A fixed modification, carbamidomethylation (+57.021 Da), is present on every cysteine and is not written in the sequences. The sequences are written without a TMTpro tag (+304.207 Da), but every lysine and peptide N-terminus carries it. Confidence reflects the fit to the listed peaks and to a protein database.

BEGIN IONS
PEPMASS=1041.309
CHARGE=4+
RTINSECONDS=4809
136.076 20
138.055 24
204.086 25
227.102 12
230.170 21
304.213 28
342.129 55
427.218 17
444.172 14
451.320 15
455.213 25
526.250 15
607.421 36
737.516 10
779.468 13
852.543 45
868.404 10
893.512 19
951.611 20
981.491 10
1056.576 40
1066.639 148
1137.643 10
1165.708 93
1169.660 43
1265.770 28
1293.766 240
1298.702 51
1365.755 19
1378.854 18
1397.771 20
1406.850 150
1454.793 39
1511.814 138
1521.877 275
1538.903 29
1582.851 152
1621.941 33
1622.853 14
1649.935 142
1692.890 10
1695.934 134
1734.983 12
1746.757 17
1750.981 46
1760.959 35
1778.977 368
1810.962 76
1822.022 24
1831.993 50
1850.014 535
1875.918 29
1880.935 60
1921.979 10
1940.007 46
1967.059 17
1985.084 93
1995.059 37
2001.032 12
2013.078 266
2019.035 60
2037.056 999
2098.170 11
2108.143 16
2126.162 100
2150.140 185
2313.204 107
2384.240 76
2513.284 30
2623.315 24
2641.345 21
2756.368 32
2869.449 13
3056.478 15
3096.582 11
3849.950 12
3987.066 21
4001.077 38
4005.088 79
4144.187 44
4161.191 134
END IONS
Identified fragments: 136.076: Y immonium, 227.102: internal-PE, 304.213: y2++, 342.129: internal-PED, 444.172: internal-DQEA, 451.320: y1, 455.213: internal-LPED, 526.250: internal-PEDIA, 607.421: y2, 737.516: b1, 779.468: y4, 852.543: b2, 893.512: y5, 951.611: b3, 1056.576: y6, 1066.639: b4, 1165.708: b5, 1169.660: y7, 1265.770: a6, 1293.766: b6, 1298.702: y8, 1378.854: a7, 1397.771: y9, 1406.850: b7, 1454.793: y10, 1511.814: y11, 1521.877: b8, 1582.851: y12, 1621.941: a9, 1649.935: b9, 1695.934: y13, 1750.981: a10, 1760.959: b10-H2O, 1778.977: b10, 1810.962: y14, 1822.022: a11, 1831.993: b11-H2O, 1850.014: b11, 1921.979: y15-H2O, 1940.007: y15, 1985.084: a12, 1995.059: b12-H2O, 2013.078: b12, 2019.035: y16-H2O, 2037.056: y16, 2098.170: a13, 2108.143: b13-H2O, 2126.162: b13, 2150.140: y17, 2313.204: y18, 2384.240: y19, 2513.284: y20, 2623.315: y21-H2O, 2641.345: y21, 2756.368: y22, 2869.449: y23, 3096.582: y25
ID: KDVDVQIDQEAYLPEDIAGGVEIYNGDRK
Assignment confidence: 0.99
Modifications: only the fixed ones | Backbone bonds with an ion: 27 of 28 | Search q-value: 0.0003 | Neutral mass: 4161.207 Da

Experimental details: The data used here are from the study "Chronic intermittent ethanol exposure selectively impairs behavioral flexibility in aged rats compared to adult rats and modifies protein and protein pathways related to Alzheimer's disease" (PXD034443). Species: Rattus norvegicus. The sample: material: hippocampus; time: young adult (8 weeks old at start); tmt mix: ethanol gavage and water gavage rats; fraction: 19. Digestion was done with trypsin. Mass spectrometer used: Q Exactive HF.